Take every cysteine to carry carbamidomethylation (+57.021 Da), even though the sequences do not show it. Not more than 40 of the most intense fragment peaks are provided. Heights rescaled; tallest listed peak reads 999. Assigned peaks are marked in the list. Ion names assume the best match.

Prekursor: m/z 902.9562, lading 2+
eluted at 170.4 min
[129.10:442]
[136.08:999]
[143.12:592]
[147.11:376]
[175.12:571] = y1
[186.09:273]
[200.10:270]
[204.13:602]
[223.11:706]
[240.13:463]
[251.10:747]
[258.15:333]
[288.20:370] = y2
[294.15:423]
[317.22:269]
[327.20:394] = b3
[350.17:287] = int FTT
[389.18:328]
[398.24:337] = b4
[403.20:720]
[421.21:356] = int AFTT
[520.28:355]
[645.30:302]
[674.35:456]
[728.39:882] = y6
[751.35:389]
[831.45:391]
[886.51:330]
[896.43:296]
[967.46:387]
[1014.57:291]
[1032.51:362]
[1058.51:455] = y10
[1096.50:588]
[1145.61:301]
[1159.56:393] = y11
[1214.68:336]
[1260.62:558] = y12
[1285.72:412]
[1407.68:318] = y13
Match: VVQAFTTGSADPLDDLR
Posterior probability: 99%
Mods: none; Error: -1.4 ppm; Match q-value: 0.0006; Neutral mass: 1803.898 Da

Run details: Sample details: organism: Synechococcus; treatment: cyanophage infection. enzyme=trypsin. MS2 spectra: HCD, acquired on Q Exactive.